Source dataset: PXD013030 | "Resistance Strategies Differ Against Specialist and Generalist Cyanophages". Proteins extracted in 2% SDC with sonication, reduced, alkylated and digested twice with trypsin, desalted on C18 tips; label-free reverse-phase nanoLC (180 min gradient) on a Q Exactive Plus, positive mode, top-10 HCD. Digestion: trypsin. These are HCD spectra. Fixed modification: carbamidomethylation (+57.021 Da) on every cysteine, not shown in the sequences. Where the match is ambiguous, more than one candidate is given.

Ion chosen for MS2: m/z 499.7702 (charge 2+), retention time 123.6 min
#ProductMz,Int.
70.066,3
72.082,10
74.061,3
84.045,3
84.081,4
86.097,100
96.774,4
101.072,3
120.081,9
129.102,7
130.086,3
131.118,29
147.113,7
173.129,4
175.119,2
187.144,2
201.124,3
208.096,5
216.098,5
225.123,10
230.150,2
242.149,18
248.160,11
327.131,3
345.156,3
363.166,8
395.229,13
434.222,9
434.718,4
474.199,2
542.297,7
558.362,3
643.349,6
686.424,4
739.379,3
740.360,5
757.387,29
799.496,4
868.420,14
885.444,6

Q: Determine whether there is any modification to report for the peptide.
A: No modification to report.

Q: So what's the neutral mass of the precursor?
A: The calculation (m/z − 1.00728) × 2 returns 997.526 Da.

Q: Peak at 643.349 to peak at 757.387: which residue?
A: A difference of 114.038 is observed; it matches asparagine (N), residue mass 114.043.

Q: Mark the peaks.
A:
74.061,T immonium
84.045,Q-NH3 immonium
84.081,K-NH3 immonium
86.097,L/I immonium
101.072,Q immonium
120.081,F immonium
129.102,y1-H2O
130.086,y1-NH3
147.113,y1
216.098,int(NT)
225.123,b2-NH3
230.150,y2-H2O
242.149,b2
248.160,y2
345.156,int(NTF-H2O)
363.166,int(NTF)
395.229,y3
434.222,y7-H2O^2+
434.718,y7-NH3^2+
542.297,y4
643.349,y5
739.379,y6-H2O
740.360,y6-NH3
757.387,y6
868.420,y7-NH3
885.444,y7

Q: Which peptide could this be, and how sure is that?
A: LQNTFFTK 99%

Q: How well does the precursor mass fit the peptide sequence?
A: The m/z should be 499.7689 in theory, so the error is +2.6 ppm.

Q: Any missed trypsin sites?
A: No missed cleavages.

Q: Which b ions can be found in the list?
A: b2.